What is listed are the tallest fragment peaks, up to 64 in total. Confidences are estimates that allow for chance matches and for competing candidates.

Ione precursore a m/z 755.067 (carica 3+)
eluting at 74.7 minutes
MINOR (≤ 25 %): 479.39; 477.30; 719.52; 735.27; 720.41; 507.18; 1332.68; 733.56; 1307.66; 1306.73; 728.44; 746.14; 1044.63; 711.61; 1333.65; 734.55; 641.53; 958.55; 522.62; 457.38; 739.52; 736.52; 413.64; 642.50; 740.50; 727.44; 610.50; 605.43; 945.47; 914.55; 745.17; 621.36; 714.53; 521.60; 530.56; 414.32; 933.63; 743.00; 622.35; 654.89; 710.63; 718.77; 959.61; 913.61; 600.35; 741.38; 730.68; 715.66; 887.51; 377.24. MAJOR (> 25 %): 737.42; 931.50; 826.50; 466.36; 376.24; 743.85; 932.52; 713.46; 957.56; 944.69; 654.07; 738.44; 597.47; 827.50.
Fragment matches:
376.24,y(1) +K(tmt)
477.30,y(2) +T
605.43,y(3) +Q
720.41,y(4) +D
931.50,y(6) +PN
466.36,y(6)²⁺
610.50,y(8)²⁺ +C(cam)Q
1306.73,y(9) +S
654.07,y(9)²⁺
719.52,y(10)²⁺ +M
600.35,b(4)
713.46,b(5) +L
826.50,b(6) +I
957.56,b(7) +M
1044.63,b(8) +S
1332.68,b(10) +C(cam)Q
944.69,b(15)²⁺
377.24,y(1) 13C
714.53,b(5) 13C
827.50,b(6) 13C
932.52,y(6) 13C
958.55,b(7) 13C
1307.66,y(9) 13C
1333.65,b(10) 13C
ID: (tmt)-GEALLIMSC(cam)QPNDQTK(tmt)
Confidence: secure, 99%
Other contenders: -
PTMs: a TMT 6/10/11-plex tag on the N-terminus, carbamidomethylation on C9 and a TMT 6/10/11-plex tag on K16
Source protein: Transcriptional regulator, GntR family (Synpcc7942_0090, Q31S47)
Position in protein: 252-267
Taxon: Synechococcus elongatus
Measured neutral mass: 2262.179 Da
Residues whose order the peaks leave open: G1-L4, C9-Q10, P11-N12

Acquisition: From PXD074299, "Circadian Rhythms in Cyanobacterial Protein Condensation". This sample is of Synechococcus elongatus PCC 7942 = FACHB-805 origin. Conditions of this sample: strain: PCC 7942; time: dawn; extract: insoluble pellet fraction. Digestion of the proteins employed trypsin. Mass spectrometer Orbitrap Fusion Lumos, fragmentation CID. Low-resolution MS/MS; allow 0.5 m/z on fragment masses.